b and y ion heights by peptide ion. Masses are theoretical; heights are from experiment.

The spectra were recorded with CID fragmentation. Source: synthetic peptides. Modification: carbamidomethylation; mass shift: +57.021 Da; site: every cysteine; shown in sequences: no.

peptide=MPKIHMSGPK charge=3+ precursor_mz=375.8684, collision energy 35
147.113 1 y1, 151.097 1 y3^2
179.101 1 b3^2, 194.613 1 y4^2
229.101 1 b2, 244.166 1 y2
260.133 2 y5^2, 301.187 2 y3
304.173 2 b5^2, 328.663 1 y6^2
357.195 2 b3, 369.693 5 b6^2
385.205 1 y7^2, 388.219 3 y4
413.209 1 b7^2, 441.720 2 b8^2
449.252 8 y8^2, 470.280 1 b4
490.246 3 b9^2, 497.779 100 y9^2
519.260 4 y5, 607.338 2 b5
656.318 1 y6, 738.379 1 b6
769.403 3 y7, 825.411 1 b7
882.432 1 b8, 897.497 1 y8

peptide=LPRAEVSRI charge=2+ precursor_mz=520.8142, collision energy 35
211.144 1 b2, 284.166 1 b5^2
288.203 1 y2, 302.177 1 y5^2
367.245 1 b3, 375.235 1 y3
377.216 1 b7^2, 415.746 3 y7^2
438.282 1 b4, 455.267 7 b8^2
464.272 100 y8^2, 474.303 3 y4
567.325 4 b5, 603.346 1 y5
666.393 2 b6, 674.383 3 y6
753.425 1 b7, 830.484 1 y7
909.526 1 b8, 927.537 1 y8

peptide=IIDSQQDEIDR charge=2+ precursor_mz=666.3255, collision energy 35
227.175 11 b2, 290.146 10 y2
324.153 1 y5^2, 342.202 9 b3
388.183 1 y6^2, 403.230 9 y3
429.234 4 b4, 452.212 2 y7^2
495.728 2 y8^2, 532.273 10 y4
553.241 12 y9^2, 557.293 8 b5
609.784 13 y10^2, 647.299 22 y5
685.352 6 b6, 775.358 27 y6
800.378 6 b7, 903.417 11 y7
929.421 6 b8, 990.449 25 y8
1042.505 8 b9, 1105.476 100 y9
1157.532 5 b10, 1218.560 2 y10

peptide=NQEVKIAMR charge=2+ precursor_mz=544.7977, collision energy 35
175.119 9 y1, 243.109 35 b2
300.161 1 b5^2, 306.159 11 y2
309.691 4 y5^2, 359.226 3 y6^2
372.151 47 b3, 377.197 52 y3
392.222 1 b7^2, 423.747 8 y7^2
471.220 28 b4, 487.776 19 y8^2
490.281 77 y4, 599.315 3 b5
618.376 88 y5, 712.399 15 b6
717.444 84 y6, 783.436 5 b7
846.487 100 y7, 914.476 6 b8
974.545 1 y8

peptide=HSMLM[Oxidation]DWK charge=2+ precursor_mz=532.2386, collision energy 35
225.098 12 b2, 235.115 3 b4^2
298.131 12 y4^2, 333.192 93 y2
354.673 2 y5^2, 356.139 3 b3
366.146 4 b6^2, 420.193 4 y6^2
448.219 3 y3, 459.186 13 b7^2
469.223 11 b4, 595.254 7 y4
616.258 10 b5, 708.339 8 y5
731.285 100 b6, 839.379 23 y6
917.364 24 b7, 926.411 26 y7

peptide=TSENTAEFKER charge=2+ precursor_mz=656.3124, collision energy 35
189.087 2 b2, 304.162 24 y2
318.130 2 b3, 390.206 1 y6^2
432.173 38 b4, 432.257 38 y3
440.730 8 y7^2, 497.751 61 y8^2
533.220 13 b5, 562.273 82 y9^2
569.257 4 b10^2, 579.325 79 y4
604.257 5 b6, 605.789 69 y10^2
708.367 66 y5, 733.300 7 b7
779.405 100 y6, 880.368 62 b8
880.452 62 y7, 994.495 56 y8
1008.463 3 b9, 1123.538 21 y9
1137.506 23 b10, 1210.570 1 y10

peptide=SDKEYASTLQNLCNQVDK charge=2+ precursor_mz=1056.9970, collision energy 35
331.161 7 b3, 361.208 5 y3
460.204 8 b4, 489.267 6 y4
603.310 12 y5, 616.309 1 y10^2
623.267 25 b5, 666.832 1 y11^2
675.830 2 b12^2, 694.304 33 b6
710.348 5 y12^2, 755.846 3 b13^2
763.340 54 y6, 781.336 19 b7
812.867 5 b14^2, 827.399 3 y14^2
876.424 30 y7, 882.384 20 b8
891.920 1 y15^2, 926.431 6 b16^2
955.967 73 y16^2, 983.944 22 b17^2
990.467 80 y8, 995.468 41 b9
1013.481 7 y17^2, 1118.526 59 y9
1123.527 36 b10, 1231.610 42 y10
1237.570 12 b11, 1332.658 59 y11
1350.654 25 b12, 1419.690 100 y12
1490.727 44 y13, 1510.684 9 b13
1624.727 4 b14, 1653.790 35 y14
1752.786 11 b15, 1782.833 9 y15
1851.854 21 b16, 1966.881 6 b17

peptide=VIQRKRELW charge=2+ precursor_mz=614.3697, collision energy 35
205.097 6 y1, 213.160 7 b2
249.163 1 b4^2, 302.166 1 y4^2
313.211 1 b5^2, 318.181 5 y2
341.218 6 b3, 366.214 2 y5^2
391.261 32 b6^2, 444.264 5 y6^2
447.224 15 y3, 455.783 100 b7^2
497.319 20 b4, 508.293 15 y7^2
512.325 92 b8^2, 564.835 12 y8^2
603.325 12 y4, 625.414 15 b5
731.420 41 y5, 781.516 4 b6
887.521 2 y6, 910.558 1 b7
1015.580 1 y7, 1023.642 1 b8

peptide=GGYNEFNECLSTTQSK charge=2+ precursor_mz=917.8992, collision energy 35
278.114 2 b3, 362.203 6 y3
392.156 3 b4, 463.251 19 y4
521.199 9 b5, 527.248 1 y9^2
564.299 26 y5, 584.269 1 y10^2
651.331 100 y6, 657.803 4 y11^2
668.267 8 b6, 764.415 27 y7
779.346 14 y13^2, 782.310 5 b7
860.878 5 y14^2, 889.388 3 y15^2
911.353 1 b8, 924.445 26 y8
1053.488 36 y9, 1071.384 6 b9
1167.531 77 y10, 1184.468 22 b10
1271.500 8 b11, 1314.599 42 y11
1372.547 5 b12, 1443.642 12 y12
1473.595 3 b13, 1557.685 2 y13
1601.654 7 b14, 1688.686 3 b15